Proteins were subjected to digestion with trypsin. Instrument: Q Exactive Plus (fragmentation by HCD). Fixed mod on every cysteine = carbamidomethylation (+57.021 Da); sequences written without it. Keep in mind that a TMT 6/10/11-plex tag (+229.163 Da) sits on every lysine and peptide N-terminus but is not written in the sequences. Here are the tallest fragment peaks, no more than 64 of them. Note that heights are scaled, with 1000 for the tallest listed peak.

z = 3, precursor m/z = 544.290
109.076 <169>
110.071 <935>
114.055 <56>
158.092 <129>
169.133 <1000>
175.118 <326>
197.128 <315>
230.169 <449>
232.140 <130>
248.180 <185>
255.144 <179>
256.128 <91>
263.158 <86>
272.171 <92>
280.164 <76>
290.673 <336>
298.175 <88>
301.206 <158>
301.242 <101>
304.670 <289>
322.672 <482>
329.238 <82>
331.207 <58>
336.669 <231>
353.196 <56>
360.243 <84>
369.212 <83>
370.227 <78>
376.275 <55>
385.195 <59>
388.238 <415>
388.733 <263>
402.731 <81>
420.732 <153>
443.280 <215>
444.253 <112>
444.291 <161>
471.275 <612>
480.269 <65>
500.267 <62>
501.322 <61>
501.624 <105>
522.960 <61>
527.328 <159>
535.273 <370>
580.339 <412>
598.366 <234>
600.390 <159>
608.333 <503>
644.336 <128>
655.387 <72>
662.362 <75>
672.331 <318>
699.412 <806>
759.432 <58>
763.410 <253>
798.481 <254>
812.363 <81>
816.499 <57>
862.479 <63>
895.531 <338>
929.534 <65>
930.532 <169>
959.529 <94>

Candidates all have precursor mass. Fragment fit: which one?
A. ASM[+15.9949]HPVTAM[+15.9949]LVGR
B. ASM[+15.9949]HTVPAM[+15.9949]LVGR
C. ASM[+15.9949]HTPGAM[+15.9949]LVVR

A, ASM[+15.9949]HPVTAM[+15.9949]LVGR.

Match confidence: near certain
Peak annotations: 110.071 is imm H, 699.412 is y7-CH4SO, 471.275 is b3-CH4SO, 608.333 is b4-CH4SO, 230.169 is intact tag, 388.238 is b2, 535.273 is b3, 895.531 is y9-CH4SO, 175.118 is y1, 672.331 is b4, 798.481 is y8-CH4SO, 763.410 is y7, 598.366 is y6-CH4SO, 336.669 is b4^2, 444.291 is y4, 527.328 is y5-CH4SO, 301.206 is b1, 232.140 is y2, 158.092 is y1-NH3, 644.336 is a4, 959.529 is y9, 298.175 is int(PVT), 360.243 is a2, 369.212 is int(PVTA), 370.227 is b2-H2O, 280.164 is int(PVT-H2O), 662.362 is y6, 480.269 is y9^2, 862.479 is y8, 522.960 is precursor-CH4SO^3, 385.195 is b5^2, 331.207 is y3